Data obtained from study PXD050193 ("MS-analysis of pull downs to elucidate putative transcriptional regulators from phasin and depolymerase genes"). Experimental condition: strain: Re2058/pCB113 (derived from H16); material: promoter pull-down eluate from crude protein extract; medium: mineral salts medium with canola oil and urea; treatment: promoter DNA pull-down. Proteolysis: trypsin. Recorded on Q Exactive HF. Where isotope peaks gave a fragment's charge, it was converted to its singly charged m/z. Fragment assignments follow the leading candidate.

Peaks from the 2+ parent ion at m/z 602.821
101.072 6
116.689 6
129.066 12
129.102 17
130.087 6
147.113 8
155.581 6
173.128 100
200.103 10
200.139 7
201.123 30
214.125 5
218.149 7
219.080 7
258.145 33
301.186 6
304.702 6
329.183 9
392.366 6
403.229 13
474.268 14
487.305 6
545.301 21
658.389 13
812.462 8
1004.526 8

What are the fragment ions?
* 101.072 = Q immonium
* 129.066 = GA internal
* 129.102 = y1-H2O
* 130.087 = y1-NH3
* 147.113 = y1
* 173.128 = a2
* 200.103 = QA internal
* 200.139 = y2-H2O
* 201.123 = b2
* 218.149 = y2
* 219.080 = AM[Oxidation] internal
* 258.145 = b3
* 301.186 = a4
* 329.183 = b4
* 403.229 = y4
* 474.268 = y5
* 545.301 = y6
* 658.389 = y7
* 812.462 = y9-CH4SO
* 1004.526 = y11

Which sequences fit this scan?
SLGAAM[Oxidation]IAAGQAK
Match confidence: 99%
Lower-ranked matches: none